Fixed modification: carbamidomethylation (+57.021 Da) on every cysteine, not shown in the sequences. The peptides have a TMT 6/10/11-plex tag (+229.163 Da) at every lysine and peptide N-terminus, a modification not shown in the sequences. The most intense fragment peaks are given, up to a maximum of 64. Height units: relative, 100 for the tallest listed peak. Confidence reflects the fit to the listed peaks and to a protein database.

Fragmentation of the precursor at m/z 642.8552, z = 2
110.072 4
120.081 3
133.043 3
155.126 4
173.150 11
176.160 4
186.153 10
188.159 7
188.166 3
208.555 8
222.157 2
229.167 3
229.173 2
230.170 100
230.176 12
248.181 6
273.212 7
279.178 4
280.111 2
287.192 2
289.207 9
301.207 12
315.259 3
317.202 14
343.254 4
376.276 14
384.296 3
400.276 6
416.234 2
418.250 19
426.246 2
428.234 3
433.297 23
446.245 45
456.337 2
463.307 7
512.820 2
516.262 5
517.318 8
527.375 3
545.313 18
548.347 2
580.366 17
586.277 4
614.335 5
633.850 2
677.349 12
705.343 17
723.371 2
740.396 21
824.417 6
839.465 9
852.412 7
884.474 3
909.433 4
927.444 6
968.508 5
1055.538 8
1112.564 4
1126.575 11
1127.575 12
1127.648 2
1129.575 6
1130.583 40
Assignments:
120.081 immonium F
133.043 immonium C(cam)
230.170 cleaved tag
289.207 a1
317.202 b1
376.276 y1
418.250 a2
428.234 b2-H2O
433.297 y2
446.245 b2
517.318 a3
545.313 b3
580.366 y3
633.850 precursor-H2O²⁺
677.349 a4
705.343 b4
723.371 y4-NH3
740.396 y4
824.417 a5
839.465 y5
852.412 b5
909.433 b6
968.508 y6
ID: SEVCFGK
Chance of being right: 99%
Chemical formula: C51[13C]8H95N11[15N]2O16S
Bond coverage: 6 of 6

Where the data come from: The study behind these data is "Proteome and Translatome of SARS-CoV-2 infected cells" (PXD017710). This sample is of Homo sapiens origin. Proteins were digested with trypsin. Instrument: Q Exactive HF; fragmentation: HCD.